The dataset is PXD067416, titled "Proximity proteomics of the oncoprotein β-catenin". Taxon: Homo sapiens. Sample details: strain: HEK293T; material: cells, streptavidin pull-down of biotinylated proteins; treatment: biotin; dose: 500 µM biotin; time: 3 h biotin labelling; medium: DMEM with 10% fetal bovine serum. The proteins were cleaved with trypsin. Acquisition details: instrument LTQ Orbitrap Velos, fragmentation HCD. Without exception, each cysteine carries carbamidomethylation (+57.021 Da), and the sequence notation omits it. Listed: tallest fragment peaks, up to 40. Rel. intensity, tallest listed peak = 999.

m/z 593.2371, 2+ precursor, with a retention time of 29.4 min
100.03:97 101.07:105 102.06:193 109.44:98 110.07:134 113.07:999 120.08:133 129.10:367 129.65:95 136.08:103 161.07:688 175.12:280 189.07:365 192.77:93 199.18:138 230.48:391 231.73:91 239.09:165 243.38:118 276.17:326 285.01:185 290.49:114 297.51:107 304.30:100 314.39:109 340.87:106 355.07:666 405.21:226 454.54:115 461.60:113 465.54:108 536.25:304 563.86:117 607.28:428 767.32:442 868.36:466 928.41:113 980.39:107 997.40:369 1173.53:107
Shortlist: {"GMETCAMETR": "99%"}
Calculated mass: 1184.4624 Da
Matched intensity: 45%
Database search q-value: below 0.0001
Source protein: Cleavage stimulation factor subunit 2 tau variant (CSTF2T, Q9H0L4)
Protein's organism: Homo sapiens
Labelled peaks: {"175.12": "y(1)", "276.17": "y(2)", "405.21": "y(3)", "536.25": "y(4)", "607.28": "y(5)", "767.32": "y(6)", "868.36": "y(7)", "997.40": "y(8)", "189.07": "b(2)", "980.39": "y(8)-NH3", "161.07": "a(2)", "102.06": "immonium E"}